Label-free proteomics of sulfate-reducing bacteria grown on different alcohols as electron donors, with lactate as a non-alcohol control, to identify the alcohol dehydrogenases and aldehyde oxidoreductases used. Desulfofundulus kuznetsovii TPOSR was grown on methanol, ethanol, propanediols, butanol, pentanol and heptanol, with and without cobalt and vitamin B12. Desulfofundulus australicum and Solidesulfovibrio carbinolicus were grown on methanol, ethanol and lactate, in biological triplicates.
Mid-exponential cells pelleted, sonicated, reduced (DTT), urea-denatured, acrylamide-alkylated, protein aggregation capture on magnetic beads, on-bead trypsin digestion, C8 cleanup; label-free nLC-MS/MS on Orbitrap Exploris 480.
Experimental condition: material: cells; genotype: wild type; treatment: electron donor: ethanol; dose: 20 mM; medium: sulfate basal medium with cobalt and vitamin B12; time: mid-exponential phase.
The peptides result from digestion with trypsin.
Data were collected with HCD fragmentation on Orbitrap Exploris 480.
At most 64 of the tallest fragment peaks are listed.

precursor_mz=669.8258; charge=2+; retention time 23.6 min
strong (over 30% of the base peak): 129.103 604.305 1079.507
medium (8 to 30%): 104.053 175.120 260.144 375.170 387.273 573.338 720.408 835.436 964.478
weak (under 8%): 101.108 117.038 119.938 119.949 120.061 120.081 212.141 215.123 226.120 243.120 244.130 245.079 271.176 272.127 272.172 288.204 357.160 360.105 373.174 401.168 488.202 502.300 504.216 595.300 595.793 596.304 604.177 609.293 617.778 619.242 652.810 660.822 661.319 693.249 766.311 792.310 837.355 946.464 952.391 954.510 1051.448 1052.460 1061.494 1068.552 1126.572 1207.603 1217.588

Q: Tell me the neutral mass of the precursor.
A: By the relation M = (m/z − 1.00728) × 2, M is 1337.637 Da.

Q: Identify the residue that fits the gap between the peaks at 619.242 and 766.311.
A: A gap of 147.069 fits phenylalanine (F), residue mass 147.068.

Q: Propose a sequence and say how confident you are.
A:
#1 MKDEDFADVIR - 0.99

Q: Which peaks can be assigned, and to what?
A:
ion	m/z
y9	1079.507
y10^2	604.305
y6	720.408
y8	964.478
y7	835.436
y3	387.273
b2	260.144
immonium M	104.053
y5	573.338
b3	375.170
y1	175.120
y10	1207.603
y4	502.300
b5	619.242
y10-NH3^2	595.793
y2	288.204
b2-NH3	243.120
y8-H2O	946.464
p-H2O^2 13C	661.319
b4	504.216
p-H2O^2	660.822
internal KD	244.130
y9-H2O	1061.494
internal KDED	488.202
b3-H2O	357.160
immonium F	120.081
internal DED	360.105
internal DE	245.079
b9 13C	1052.460
y10-H2O^2	595.300
b6	766.311
b7	837.355
b9	1051.448
y2-NH3	271.176
internal KDE	373.174
immonium K	101.108

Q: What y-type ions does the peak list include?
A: y1, y2, y3, y4, y5, y6, y7, y8, y9 and y10.

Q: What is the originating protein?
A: 3-oxoacyl-[acyl-carrier-protein] reductase (fabG, A0A4P6HGW4, Solidesulfovibrio carbinolicus), residues 97 to 107.

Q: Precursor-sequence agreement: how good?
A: The calculated value is m/z 669.8216, and the resulting error is +6.3 ppm.